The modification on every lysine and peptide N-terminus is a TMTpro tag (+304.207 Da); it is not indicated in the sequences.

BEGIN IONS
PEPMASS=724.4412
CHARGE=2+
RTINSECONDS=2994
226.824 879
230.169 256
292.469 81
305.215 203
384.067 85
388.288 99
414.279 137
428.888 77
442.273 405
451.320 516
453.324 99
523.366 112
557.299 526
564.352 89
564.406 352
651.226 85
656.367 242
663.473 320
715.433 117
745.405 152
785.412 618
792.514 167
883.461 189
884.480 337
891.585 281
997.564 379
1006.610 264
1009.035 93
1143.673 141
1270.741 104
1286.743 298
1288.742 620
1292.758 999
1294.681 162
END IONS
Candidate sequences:
  HDVEVLK 0.99
Molecular formula: C53[13C]14H112N12[15N]4O18; Calculated mass: 1446.8692 Da; Precursor mass error: -0.9 ppm; Intensity explained: 51%; Precursor neutral mass: 1446.868 Da; Order taken from the database: none
Explained peaks: 785.412 -> b4, 557.299 -> b2, 451.320 -> y1, 442.273 -> b1, 997.564 -> b6, 564.406 -> y2, 884.480 -> b5, 663.473 -> y3, 891.585 -> y5, 1006.610 -> y6, 656.367 -> b3, 305.215 -> cleaved tag, 792.514 -> y4, 414.279 -> a1, 715.433 -> prec-18^2

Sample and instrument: The protein sample was treated with trypsin for digestion. MS instrument: Orbitrap Fusion Lumos.